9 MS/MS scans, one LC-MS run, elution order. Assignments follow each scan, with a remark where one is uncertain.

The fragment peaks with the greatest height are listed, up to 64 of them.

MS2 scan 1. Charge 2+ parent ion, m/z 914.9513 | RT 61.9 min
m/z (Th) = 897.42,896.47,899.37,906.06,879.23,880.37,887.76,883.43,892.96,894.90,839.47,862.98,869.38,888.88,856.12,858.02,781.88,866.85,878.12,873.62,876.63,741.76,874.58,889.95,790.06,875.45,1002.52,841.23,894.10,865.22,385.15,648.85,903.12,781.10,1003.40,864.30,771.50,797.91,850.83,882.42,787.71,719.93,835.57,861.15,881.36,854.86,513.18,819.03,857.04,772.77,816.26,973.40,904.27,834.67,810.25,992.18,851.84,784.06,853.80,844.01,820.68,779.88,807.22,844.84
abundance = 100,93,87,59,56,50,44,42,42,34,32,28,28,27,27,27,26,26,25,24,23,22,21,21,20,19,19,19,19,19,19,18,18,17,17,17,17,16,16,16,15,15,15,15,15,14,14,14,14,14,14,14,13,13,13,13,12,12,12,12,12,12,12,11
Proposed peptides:
1. QQTINNQYYYQPLR [90%]
Chemical formula: C82H121N23O25; Precursor mass error: -1.3 ppm; Matched intensity: 10%
Fragment assignments: 385.15: y3, 513.18: y4, 839.47: y6, 1002.52: y7, 973.40: b8-NH3, 906.06: prec-H2O++

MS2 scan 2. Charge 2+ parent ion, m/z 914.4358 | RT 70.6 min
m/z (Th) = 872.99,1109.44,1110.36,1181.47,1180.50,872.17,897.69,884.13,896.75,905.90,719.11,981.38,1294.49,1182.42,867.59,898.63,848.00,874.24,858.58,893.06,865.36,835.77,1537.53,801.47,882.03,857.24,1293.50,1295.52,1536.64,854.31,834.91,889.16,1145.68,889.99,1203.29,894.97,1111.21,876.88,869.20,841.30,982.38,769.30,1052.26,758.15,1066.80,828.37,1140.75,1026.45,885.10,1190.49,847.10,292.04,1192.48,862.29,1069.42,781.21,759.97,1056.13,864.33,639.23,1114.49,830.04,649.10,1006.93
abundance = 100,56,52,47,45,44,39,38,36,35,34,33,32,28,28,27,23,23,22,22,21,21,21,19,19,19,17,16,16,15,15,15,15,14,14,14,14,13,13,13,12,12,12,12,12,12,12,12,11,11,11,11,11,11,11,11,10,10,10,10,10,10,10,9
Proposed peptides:
1. YQGWLAGANTQFDTQK [99%]
Chemical formula: C82H118N22O26; Precursor mass error: -0.9 ppm; Matched intensity: 17%
Fragment assignments: 981.38: y8, 1109.44: y10, 1180.50: y11, 1293.50: y12, 1536.64: y14, 292.04: b2, 719.11: b6, 1190.49: b11, 982.38: y8 isotope

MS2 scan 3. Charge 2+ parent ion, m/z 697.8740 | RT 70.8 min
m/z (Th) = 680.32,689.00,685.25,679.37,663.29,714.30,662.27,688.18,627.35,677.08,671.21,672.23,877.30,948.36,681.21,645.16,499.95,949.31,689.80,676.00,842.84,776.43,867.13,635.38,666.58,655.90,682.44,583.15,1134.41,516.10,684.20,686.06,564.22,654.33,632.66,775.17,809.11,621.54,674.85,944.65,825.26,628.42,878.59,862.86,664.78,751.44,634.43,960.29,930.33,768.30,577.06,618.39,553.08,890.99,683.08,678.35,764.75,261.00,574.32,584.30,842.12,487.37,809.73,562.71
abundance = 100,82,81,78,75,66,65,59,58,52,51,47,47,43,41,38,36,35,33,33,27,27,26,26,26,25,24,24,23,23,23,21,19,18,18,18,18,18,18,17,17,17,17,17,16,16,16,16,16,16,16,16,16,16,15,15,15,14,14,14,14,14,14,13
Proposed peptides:
1. IFSVAYSPIQGGR [90%]
Chemical formula: C64H99N17O18; Precursor mass error: -1.4 ppm; Matched intensity: 20%
Fragment assignments: 627.35: y6, 714.30: y7, 877.30: y8, 948.36: y9, 1134.41: y11, 261.00: b2, 768.30: b7, 930.33: y9-H2O, 689.00: prec-H2O++, 628.42: y6 isotope

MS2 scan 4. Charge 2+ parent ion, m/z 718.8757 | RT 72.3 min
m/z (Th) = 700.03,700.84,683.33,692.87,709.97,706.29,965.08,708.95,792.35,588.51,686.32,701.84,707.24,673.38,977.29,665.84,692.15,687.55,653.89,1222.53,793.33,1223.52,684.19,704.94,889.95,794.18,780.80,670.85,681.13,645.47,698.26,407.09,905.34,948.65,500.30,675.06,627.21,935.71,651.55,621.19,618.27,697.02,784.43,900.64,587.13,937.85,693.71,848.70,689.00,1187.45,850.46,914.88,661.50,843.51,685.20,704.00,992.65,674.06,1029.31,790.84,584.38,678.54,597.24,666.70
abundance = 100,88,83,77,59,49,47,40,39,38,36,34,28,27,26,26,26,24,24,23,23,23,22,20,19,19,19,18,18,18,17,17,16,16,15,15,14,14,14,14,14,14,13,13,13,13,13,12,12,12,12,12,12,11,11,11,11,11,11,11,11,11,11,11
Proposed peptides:
1. TIDDSISSASSILK [90%]
Chemical formula: C60H105N15O25; Precursor mass error: -2.6 ppm; Matched intensity: 16%
Fragment assignments: 618.27: y6, 792.35: y8, 905.34: y9, 1222.53: y12, 977.29: b10, 627.21: b6-H2O, 709.97: prec-H2O++, 793.33: y8 isotope, 1223.52: y12 isotope

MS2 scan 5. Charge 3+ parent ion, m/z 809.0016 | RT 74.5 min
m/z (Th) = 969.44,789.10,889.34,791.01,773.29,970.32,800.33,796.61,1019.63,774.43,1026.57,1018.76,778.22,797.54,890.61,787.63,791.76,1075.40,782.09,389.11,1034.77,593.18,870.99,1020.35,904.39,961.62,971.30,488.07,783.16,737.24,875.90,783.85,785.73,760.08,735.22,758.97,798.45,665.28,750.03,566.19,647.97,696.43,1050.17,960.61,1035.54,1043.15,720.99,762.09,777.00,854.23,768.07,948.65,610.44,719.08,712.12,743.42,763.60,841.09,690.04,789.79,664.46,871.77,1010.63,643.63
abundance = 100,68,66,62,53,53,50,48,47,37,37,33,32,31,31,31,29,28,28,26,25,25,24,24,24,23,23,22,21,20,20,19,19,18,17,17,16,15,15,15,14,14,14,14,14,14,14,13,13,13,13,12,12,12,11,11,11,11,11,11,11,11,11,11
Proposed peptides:
1. C(cam)DIVC(cam)PDDGDMIC(cam)TFDIHNK [90%]
Chemical formula: C99H153N27O36S4; Precursor mass error: -1.0 ppm; Matched intensity: 21%; From protein: Kazal-like domain-containing protein (PMACD_LOCUS13776, A0A821WWN4); Protein positions: 7-26
Fragment assignments: 773.29: y6, 841.09: y14++, 889.34: y15++, 969.44: y16++, 1018.76: y17++, 1075.40: y18++, 389.11: b3, 696.43: b12++

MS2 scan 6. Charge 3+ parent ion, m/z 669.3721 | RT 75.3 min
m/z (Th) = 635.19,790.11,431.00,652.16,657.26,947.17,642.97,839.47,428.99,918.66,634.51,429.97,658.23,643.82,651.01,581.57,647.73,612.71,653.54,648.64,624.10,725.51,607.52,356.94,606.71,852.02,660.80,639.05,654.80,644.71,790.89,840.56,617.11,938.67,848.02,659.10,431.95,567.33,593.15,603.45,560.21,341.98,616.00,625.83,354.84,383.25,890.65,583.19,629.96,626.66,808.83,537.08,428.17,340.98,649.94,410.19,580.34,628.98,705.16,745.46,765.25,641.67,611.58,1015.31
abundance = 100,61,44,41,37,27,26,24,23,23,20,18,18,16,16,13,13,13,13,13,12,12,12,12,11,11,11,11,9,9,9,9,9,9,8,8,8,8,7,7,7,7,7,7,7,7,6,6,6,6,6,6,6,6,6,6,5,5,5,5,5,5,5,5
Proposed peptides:
1. IGGTVEDTQLVQGLVIAHR [99%]
Chemical formula: C87H148N26O28; Precursor mass error: -0.6 ppm; Matched intensity: 17%; From protein: T-complex protein 1 subunit delta (PMACD_LOCUS6784, A0A821RX82); Protein positions: 211-229
Fragment assignments: 354.84: y6++, 725.51: y13++, 790.11: y14++, 918.66: y17++, 947.17: y18++, 428.17: b5, 649.94: b13++, 848.02: b17++, 410.19: b5-H2O

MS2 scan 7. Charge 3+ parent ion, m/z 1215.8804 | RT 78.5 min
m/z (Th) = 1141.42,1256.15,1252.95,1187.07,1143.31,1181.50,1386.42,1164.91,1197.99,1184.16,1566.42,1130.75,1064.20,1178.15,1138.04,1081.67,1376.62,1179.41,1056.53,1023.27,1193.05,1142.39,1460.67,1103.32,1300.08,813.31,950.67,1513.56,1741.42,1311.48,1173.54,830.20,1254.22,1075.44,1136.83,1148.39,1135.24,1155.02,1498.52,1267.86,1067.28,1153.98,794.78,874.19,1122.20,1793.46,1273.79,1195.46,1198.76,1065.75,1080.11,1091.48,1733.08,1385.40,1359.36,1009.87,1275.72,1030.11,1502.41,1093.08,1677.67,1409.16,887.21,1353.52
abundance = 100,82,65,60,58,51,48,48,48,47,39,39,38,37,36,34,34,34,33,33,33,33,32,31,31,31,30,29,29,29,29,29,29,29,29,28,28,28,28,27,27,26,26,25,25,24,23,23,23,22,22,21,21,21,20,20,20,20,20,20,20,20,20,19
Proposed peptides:
1. VEGDDKNFC(cam)MVGSLYETTTLEDPDVQNNAQQK [60%]
Fragment assignments: 830.20: y7, 1141.42: y10, 1385.40: y12, 1498.52: y13, 1195.46: b21++, 1252.95: b22++, 1359.36: b24++, 1122.20: b20-H2O++, 1741.42: b31-H2O++, 1142.39: y10 isotope

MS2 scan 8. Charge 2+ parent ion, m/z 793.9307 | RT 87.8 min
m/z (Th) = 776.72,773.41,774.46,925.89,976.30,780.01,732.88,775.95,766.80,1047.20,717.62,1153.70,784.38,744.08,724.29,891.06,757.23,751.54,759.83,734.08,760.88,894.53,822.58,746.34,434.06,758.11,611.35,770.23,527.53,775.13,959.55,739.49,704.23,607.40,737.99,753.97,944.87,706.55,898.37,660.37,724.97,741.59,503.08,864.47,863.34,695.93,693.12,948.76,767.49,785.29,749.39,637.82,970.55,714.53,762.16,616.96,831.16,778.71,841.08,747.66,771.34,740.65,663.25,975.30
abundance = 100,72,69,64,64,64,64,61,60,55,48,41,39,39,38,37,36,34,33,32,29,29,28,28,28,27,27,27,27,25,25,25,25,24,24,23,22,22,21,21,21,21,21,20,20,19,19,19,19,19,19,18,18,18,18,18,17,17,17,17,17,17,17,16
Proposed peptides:
1. VVDLLALNSDIVC(cam)R [99%]
Chemical formula: C68H119N19O22S; Precursor mass error: -1.8 ppm; Matched intensity: 13%
Fragment assignments: 434.06: y3, 749.39: y6, 863.34: y7, 976.30: y8, 1047.20: y9, 611.35: b6, 724.29: b7

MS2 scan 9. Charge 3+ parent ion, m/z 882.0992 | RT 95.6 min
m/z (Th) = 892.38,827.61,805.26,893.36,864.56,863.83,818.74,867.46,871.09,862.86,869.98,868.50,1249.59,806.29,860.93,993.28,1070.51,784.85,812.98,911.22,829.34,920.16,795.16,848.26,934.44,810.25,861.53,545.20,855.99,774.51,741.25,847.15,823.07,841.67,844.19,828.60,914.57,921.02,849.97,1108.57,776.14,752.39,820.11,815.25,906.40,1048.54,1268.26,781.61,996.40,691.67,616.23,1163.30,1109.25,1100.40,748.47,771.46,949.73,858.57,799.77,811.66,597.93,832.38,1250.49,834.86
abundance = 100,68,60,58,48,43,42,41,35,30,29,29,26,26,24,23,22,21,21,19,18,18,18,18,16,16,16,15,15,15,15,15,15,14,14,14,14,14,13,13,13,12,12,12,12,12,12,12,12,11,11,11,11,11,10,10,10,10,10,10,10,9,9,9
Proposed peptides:
1. DSTTTAELYKELEDGVSPYVGELK [90%]
Chemical formula: C116H182N26O44; Precursor mass error: -1.7 ppm; Matched intensity: 28%; From protein: MICOS complex subunit MIC13 (PMACD_LOCUS4229, A0A821PVL4); Protein positions: 26-49
Fragment assignments: 545.20: y5, 805.26: y7, 892.38: y8, 1048.54: y10, 827.61: b15++, 1249.59: b23++, 806.29: y7 isotope, 893.36: y8 isotope

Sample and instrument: Sample origin: Pieris rapae rapae. Sperm from ejaculatory duct separated by panning in PBS with protease inhibitor, pelleted; tryptic peptides on 50 cm PepMap C18, 240 min gradient, Orbitrap Fusion Lumos DDA positive mode, CID MS2; label-free quantification in Proteome Discoverer 2.4. The sample: health: wild-caught adult male. The digesting enzyme was trypsin. The measurements used Orbitrap Fusion Lumos as the mass spectrometer and CID for fragmentation. Expect fragment mass errors of up to 0.5 m/z.